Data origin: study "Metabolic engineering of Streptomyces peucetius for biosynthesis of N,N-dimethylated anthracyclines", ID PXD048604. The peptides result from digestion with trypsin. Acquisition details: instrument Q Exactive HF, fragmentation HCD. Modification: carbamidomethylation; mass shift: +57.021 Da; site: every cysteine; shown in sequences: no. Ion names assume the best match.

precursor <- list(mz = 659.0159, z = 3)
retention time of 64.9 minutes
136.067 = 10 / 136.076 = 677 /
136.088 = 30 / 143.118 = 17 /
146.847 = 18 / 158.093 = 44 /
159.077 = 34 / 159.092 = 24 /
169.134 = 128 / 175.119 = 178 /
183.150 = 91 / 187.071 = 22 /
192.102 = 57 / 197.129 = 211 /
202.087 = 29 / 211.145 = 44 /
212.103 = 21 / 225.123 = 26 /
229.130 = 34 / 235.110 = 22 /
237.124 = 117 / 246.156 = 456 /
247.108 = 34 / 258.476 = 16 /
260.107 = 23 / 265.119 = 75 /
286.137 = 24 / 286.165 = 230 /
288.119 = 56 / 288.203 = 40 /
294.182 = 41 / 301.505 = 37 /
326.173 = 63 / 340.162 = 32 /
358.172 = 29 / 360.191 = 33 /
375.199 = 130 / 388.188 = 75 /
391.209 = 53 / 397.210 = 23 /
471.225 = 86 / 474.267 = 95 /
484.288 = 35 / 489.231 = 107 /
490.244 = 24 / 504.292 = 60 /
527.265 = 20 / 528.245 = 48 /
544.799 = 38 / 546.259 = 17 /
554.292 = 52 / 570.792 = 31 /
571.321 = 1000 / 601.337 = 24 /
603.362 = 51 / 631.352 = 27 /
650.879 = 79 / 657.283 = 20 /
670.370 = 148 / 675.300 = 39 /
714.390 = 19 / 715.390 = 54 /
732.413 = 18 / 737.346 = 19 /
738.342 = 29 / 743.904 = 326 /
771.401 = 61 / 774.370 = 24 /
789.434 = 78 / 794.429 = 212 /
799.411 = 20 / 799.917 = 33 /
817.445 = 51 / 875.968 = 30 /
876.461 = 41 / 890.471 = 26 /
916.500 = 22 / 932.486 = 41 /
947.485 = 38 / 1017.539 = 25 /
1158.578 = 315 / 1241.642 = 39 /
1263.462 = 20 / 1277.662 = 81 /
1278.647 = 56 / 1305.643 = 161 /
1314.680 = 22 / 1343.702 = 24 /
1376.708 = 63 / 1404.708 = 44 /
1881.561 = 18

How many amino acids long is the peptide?
A total of 17 residues.

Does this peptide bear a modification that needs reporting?
Reportable modification: yes; cyclisation to pyroglutamate on the N-terminus.

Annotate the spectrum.
136.08 → imm Y
158.09 → y1-NH3
159.08 → internal TG
175.12 → y1
187.07 → internal GE
197.13 → a2
225.12 → b2
229.13 → y2-NH3
237.12 → internal YT-CO
246.16 → y2
247.11 → internal YT-H2O
265.12 → internal YT
286.17 → y5++
288.12 → internal TGE
326.17 → internal PVE
358.17 → y3-NH3
360.19 → a3
375.20 → y3
388.19 → b3
397.21 → internal PVEA
471.23 → b4-H2O
474.27 → y4
484.29 → internal VLRD
489.23 → b4
528.25 → b5-H2O
544.80 → y9++
546.26 → b5
554.29 → y5-NH3
570.79 → b10-H2O++
571.32 → y5
601.34 → y10++
650.88 → y11++
657.28 → b6-H2O
675.30 → b6
715.39 → y12++
743.90 → y13++
774.37 → b7
794.43 → y14++
817.45 → y7
875.97 → y15++
876.46 → y15++ M+1
932.49 → y8
1158.58 → b10
1277.66 → a11
1305.64 → b11
1404.71 → b12

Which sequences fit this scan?
[-17.0265]-QIYTGEVLRDFVPVEAR
Confidence in the match: 0.99

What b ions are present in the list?
b2, b3, b4, b5, b6, b7, b10, b11 and b12.

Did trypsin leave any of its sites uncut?
Uncut after R9; total 1.